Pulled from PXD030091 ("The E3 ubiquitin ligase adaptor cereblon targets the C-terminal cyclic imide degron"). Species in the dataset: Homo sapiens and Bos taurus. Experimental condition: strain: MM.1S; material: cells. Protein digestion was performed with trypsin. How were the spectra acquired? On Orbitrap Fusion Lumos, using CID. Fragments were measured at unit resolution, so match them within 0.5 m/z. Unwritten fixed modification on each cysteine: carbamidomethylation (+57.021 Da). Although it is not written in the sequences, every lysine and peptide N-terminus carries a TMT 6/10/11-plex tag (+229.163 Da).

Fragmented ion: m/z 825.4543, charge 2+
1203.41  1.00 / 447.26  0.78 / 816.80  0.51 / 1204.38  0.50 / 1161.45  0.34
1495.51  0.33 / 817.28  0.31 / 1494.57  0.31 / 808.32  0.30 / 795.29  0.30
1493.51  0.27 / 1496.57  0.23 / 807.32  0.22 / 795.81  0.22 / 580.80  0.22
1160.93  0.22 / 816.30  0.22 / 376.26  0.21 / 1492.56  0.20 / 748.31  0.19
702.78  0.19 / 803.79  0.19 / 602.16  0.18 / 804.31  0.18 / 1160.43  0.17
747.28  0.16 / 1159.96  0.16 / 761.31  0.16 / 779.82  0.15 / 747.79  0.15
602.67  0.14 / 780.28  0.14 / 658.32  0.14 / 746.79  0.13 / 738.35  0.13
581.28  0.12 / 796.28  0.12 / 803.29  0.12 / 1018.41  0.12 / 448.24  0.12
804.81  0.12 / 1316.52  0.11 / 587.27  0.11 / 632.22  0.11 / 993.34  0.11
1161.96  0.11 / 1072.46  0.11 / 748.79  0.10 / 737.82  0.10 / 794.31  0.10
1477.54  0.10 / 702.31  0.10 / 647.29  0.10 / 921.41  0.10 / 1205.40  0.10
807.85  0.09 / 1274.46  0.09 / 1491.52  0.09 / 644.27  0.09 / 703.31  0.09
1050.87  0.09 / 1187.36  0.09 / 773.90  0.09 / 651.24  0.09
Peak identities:
  376.26 y1
  447.26 y2
  817.28 y5
  1018.41 y7
  632.22 b3
  1203.41 b8
  1274.46 b9
  644.27 y4-NH3
  816.80 parent-H2O^2
  448.24 y2 M+1
  1204.38 b8 M+1
Match: LCESNRVDAK (probable)
Modifications: only the fixed ones
Formula: C63[13C]8H122N18[15N]2O22S
Error: -1.9 ppm
Matched intensity: 31%
Backbone bonds with an ion: 4 of 9
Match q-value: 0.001
Stretches of unproven order: L1-E3, S4-N5, R6-D8